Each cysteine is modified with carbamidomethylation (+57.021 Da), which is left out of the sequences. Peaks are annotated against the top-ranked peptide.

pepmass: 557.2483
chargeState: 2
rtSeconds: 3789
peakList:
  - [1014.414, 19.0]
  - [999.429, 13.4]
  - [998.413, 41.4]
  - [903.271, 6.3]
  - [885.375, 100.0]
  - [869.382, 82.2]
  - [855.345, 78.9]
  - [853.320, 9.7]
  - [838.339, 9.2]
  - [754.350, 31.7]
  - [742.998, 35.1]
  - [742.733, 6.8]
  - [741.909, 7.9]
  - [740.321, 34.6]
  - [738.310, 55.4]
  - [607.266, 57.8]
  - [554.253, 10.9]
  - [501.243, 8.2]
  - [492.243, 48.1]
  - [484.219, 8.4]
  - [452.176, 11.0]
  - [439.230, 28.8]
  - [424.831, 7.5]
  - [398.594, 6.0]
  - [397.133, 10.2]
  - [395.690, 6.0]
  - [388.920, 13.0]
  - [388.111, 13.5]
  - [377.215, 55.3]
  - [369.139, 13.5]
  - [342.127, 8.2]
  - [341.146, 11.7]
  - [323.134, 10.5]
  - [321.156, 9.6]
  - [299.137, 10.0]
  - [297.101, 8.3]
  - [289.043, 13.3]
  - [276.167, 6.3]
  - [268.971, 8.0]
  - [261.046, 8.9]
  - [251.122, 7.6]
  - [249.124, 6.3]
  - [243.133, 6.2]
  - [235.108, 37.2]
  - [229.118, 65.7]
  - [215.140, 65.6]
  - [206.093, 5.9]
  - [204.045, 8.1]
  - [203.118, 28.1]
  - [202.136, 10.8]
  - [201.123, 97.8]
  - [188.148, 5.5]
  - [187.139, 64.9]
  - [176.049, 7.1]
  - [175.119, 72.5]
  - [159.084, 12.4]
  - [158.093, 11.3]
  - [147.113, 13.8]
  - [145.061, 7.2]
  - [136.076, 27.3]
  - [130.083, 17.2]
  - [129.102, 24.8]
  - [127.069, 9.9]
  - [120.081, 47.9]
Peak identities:
ion	m/z
imm. F	120.081
y1-NH3	158.093
y1	175.119
a2	201.123
b2	229.118
y2	276.167
y3	377.215
y4	492.243
y5	607.266
y6	738.310
b7	838.339
y7	885.375
y8	1014.414
Putative peptide: VEFMDDTTR
How sure: high
Modifications: none
Mass error: +1.1 ppm
Matched intensity: 41%
Bonds covered: 8 of 8
Protein: 40S ribosomal protein S28 (CKM354_001243600, A0A9P3L128)
Location: 31-39

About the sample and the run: Sample from Cercospora armoraciae. Sample conditions: material: hyphal exudate droplets; medium: potato dextrose agar; time: 20 days growth. Digestion of the proteins employed trypsin. Instrument = Orbitrap Fusion Lumos.